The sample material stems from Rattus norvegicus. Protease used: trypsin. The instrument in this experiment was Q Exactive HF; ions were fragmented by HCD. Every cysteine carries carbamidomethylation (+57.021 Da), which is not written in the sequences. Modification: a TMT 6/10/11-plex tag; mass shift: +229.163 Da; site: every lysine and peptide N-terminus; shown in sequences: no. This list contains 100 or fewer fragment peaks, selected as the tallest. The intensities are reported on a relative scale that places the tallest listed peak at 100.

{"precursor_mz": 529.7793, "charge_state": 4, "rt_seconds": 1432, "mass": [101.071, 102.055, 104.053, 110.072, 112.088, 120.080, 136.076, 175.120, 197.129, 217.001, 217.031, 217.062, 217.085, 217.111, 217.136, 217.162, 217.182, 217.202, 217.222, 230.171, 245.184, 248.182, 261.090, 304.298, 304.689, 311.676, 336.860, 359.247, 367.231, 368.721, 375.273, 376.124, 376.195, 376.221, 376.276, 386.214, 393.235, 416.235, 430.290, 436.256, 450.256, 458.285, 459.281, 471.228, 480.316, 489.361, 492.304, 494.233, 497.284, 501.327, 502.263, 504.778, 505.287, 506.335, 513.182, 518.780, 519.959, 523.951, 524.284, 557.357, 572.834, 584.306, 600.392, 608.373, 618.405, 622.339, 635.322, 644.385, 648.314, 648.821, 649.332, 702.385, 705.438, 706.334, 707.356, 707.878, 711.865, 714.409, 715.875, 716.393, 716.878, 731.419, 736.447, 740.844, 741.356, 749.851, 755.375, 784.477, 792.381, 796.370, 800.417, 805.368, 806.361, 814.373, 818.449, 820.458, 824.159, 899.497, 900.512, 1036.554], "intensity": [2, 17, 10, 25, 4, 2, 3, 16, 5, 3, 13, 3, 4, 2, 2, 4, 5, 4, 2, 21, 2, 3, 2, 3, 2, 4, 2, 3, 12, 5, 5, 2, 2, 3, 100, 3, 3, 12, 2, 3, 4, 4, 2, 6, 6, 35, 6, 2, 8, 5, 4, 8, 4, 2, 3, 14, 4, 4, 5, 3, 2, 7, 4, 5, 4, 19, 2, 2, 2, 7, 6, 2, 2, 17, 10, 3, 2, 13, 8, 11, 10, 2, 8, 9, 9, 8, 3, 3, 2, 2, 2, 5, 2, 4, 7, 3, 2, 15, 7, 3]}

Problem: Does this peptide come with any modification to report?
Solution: None to report.

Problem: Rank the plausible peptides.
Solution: HIQQYHMEDSEIK
Certainty: 0.99

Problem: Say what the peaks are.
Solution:
- imm(Q), 101.071
- imm(E), 102.055
- imm(M), 104.053
- imm(H), 110.072
- imm(Y), 136.076
- whole tag, 230.171
- y2²⁺, 245.184
- int ME, 261.090
- b3²⁺, 304.689
- y1-NH3, 359.247
- b1, 367.231
- b4²⁺, 368.721
- y1, 376.276
- b5²⁺, 450.256
- b9³⁺, 471.228
- b2, 480.316
- y2, 489.361
- int HMED, 513.182
- b6²⁺, 518.780
- b7²⁺, 584.306
- y3-H2O, 600.392
- b3, 608.373
- y3, 618.405
- b8²⁺, 648.821
- y4, 705.438
- b9²⁺, 706.334
- b10-H2O²⁺, 740.844
- b10²⁺, 749.851
- b11-H2O²⁺, 805.368
- b11²⁺, 814.373
- y5, 820.458
- b5, 899.497
- b6, 1036.554

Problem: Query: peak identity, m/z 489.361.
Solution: The ion observed at m/z 489.361 is y2. It represents the last 2 residues (IK), charge 1+.